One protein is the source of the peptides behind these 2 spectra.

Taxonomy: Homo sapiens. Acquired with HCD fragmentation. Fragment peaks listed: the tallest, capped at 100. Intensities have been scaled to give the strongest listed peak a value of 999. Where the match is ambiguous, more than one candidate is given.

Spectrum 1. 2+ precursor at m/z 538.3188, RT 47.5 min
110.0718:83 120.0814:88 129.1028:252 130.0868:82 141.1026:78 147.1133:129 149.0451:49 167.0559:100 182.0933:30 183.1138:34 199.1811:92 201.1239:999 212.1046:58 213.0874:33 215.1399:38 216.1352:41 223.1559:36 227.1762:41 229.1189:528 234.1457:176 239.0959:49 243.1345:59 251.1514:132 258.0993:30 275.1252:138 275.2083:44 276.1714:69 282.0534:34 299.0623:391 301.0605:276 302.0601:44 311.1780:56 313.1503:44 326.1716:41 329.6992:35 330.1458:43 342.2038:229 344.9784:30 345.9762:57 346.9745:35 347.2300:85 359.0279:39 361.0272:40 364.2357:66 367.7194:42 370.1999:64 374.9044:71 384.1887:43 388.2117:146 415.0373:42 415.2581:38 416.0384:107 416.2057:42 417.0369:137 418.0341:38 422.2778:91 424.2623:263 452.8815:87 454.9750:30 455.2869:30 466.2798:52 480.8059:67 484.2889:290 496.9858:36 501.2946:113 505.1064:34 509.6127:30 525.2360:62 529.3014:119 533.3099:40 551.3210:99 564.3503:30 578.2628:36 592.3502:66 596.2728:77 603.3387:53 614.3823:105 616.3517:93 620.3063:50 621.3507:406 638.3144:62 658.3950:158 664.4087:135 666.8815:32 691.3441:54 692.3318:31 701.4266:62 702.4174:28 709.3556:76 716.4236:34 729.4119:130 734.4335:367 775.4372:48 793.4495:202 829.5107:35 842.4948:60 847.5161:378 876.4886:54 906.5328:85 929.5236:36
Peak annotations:
y1: 147.11
y2: 234.15
y3: 347.23
y4: 484.29
y5: 621.35
y5++: 311.18
y6: 734.43
y6++: 367.72
y7: 847.52
y7++: 424.26
y8++: 480.81
b2: 229.12
b3: 342.20
b4: 455.29
b5: 592.35
b6: 729.41
b7: 842.49
b8: 929.52
y1-H2O: 129.10
y1-NH3: 130.09
y2-H2O: 216.14
y4-H2O: 466.28
y5-H2O: 603.34
y6-H2O: 716.42
y7-H2O: 829.51
y7-H2O++: 415.26
a2: 201.12
a5: 564.35
int IL-CO: 199.18
int LH-CO: 223.16
int IL: 227.18
int LH: 251.15
int HH: 275.13
int LLH: 364.24
int LHH: 388.21
int LLHH: 501.29
imm(H): 110.07
Top hit: DILLHHLSK, probability 99%

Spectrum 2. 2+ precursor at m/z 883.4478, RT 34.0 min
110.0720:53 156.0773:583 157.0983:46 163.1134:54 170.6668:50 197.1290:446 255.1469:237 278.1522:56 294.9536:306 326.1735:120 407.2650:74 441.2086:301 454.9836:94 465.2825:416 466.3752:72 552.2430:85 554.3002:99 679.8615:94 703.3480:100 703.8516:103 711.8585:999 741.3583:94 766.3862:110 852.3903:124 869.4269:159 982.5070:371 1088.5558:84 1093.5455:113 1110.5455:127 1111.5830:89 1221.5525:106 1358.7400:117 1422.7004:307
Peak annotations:
y1: 156.08
y2: 255.15
y4: 465.28
y6: 741.36
y7: 869.43
y8: 982.51
y9: 1110.55
y12: 1422.70
y12++: 711.86
y7-NH3: 852.39
y9-NH3: 1093.55
y12-CH4SO++: 679.86
y12-NH3++: 703.35
b2-H2O: 197.13
b3-H2O: 326.17
b7-H2O: 766.39
int PSQQ: 441.21
imm(H): 110.07
y12-NH3++ isotope: 703.85
Top hit: ITEPSQQIQM(ox)EPIVH, probability 99%

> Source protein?
Protein AKNAD1 (AKNAD1, Q5T1N1).

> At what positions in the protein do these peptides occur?
DILLHHLSK (111-119), ITEPSQQIQMEPIVH (323-337).

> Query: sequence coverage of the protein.
24 out of 836 residues (3%).